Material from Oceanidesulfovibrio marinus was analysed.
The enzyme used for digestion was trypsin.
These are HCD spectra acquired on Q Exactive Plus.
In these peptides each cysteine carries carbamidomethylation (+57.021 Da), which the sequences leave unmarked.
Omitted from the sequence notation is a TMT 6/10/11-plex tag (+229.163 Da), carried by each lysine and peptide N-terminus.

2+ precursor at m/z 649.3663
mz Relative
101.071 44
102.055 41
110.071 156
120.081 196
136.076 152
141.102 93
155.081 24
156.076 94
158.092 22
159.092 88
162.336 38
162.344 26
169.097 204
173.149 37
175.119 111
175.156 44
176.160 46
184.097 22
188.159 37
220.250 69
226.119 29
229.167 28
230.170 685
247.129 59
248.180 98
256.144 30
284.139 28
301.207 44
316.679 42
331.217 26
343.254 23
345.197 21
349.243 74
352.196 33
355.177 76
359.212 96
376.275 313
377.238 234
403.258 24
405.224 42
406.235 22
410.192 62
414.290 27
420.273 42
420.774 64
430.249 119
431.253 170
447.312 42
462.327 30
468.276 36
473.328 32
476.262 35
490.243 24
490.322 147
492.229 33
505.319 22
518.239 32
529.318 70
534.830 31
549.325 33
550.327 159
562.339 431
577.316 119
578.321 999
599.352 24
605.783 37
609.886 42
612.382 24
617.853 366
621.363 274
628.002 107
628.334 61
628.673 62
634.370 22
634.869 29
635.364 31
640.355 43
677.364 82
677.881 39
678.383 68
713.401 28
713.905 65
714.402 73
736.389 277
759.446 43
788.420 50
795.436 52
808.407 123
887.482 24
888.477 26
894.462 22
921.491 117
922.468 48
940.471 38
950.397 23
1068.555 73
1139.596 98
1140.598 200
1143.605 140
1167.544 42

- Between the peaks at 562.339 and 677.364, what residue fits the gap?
  The match is aspartate (D): gap 115.025, residue mass 115.027.

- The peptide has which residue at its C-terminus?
  The residue is lysine (K).

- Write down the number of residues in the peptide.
  A total of 7 residues.

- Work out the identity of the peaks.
  376.275 → y1 +K
505.319 → y2 +E
562.339 → y3 +G
677.364 → y4 +D
808.407 → y5 +M
921.491 → y6 +L
377.238 → b1 +F
490.322 → b2 +L
621.363 → b3 +M
736.389 → b4 +D
349.243 → a1
462.327 → a2
640.355 → prec-H2O(2+)
102.055 → immonium E
120.081 → immonium F
230.170 → whole tag

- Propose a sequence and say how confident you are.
  FLMDGEK, probability 0.99

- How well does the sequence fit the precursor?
  From the calculated m/z, 649.3650, an error of +2.1 ppm follows.

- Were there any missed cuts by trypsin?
  Zero missed sites.

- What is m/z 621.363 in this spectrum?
  m/z 621.363 is b3: the first 3 residues (FLM), charge 1+.

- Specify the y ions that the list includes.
  y1, y2, y3, y4, y5 and y6.